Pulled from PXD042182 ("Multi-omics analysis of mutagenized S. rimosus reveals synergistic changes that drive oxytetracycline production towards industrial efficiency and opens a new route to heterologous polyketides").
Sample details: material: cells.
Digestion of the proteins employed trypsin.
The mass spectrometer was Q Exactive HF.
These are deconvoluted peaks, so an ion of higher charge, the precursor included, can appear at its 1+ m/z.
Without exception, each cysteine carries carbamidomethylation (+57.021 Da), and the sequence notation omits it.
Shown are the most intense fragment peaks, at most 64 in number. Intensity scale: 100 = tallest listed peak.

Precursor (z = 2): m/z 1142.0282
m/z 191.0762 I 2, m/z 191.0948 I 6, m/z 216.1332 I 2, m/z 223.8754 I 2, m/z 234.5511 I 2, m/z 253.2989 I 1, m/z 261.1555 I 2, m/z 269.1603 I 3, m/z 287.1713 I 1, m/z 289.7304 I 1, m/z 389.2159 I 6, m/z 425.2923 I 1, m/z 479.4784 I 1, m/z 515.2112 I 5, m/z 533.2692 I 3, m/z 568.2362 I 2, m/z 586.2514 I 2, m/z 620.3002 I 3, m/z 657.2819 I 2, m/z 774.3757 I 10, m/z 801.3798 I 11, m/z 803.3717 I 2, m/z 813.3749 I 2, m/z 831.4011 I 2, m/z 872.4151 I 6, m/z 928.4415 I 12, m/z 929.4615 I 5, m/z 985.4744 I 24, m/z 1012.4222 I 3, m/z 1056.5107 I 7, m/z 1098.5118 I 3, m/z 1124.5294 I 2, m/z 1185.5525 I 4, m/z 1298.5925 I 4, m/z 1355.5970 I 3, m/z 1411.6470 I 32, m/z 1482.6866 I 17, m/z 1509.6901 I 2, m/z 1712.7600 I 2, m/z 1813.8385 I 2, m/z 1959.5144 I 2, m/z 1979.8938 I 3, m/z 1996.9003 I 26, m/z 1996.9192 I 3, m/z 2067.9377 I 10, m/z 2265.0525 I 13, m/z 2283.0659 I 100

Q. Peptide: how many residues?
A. Residues: 27.

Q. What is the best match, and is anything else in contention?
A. SKAPSTGGDAPEEAGPGPGSGSGAGGK [0.99]

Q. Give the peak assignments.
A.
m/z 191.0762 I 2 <n/a>, m/z 191.0948 I 6 <n/a>, m/z 216.1332 I 2 <b2>, m/z 223.8754 I 2 <n/a>, m/z 234.5511 I 2 <n/a>, m/z 253.2989 I 1 <n/a>, m/z 261.1555 I 2 <y3>, m/z 269.1603 I 3 <b3-H2O>, m/z 287.1713 I 1 <b3>, m/z 289.7304 I 1 <n/a>, m/z 389.2159 I 6 <y5>, m/z 425.2923 I 1 <n/a>, m/z 479.4784 I 1 <n/a>, m/z 515.2112 I 5 <PSTGGD internal>, m/z 533.2692 I 3 <y7>, m/z 568.2362 I 2 <n/a>, m/z 586.2514 I 2 <n/a>, m/z 620.3002 I 3 <y8>, m/z 657.2819 I 2 <n/a>, m/z 774.3757 I 10 <y10>, m/z 801.3798 I 11 <b9>, m/z 803.3717 I 2 <n/a>, m/z 813.3749 I 2 <n/a>, m/z 831.4011 I 2 <y11>, m/z 872.4151 I 6 <b10>, m/z 928.4415 I 12 <y12>, m/z 929.4615 I 5 <n/a>, m/z 985.4744 I 24 <y13>, m/z 1012.4222 I 3 <n/a>, m/z 1056.5107 I 7 <y14>, m/z 1098.5118 I 3 <b12>, m/z 1124.5294 I 2 <n/a>, m/z 1185.5525 I 4 <y15>, m/z 1298.5925 I 4 <b14>, m/z 1355.5970 I 3 <b15>, m/z 1411.6470 I 32 <y17>, m/z 1482.6866 I 17 <y18>, m/z 1509.6901 I 2 <b17>, m/z 1712.7600 I 2 <n/a>, m/z 1813.8385 I 2 <n/a>, m/z 1959.5144 I 2 <n/a>, m/z 1979.8938 I 3 <n/a>, m/z 1996.9003 I 26 <y24>, m/z 1996.9192 I 3 <n/a>, m/z 2067.9377 I 10 <y25>, m/z 2265.0525 I 13 <n/a>, m/z 2283.0659 I 100 <parent>

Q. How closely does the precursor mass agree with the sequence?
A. That is an error of +0.3 ppm, since the calculated m/z is 1142.0278.

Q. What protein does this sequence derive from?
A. Penicillin-binding protein 1A (ponA4, A0ABY3Z6I2), residues 22 to 48.

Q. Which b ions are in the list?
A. b2, b3, b9, b10, b12, b14, b15 and b17.

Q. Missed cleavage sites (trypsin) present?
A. Yes, 1: after K2.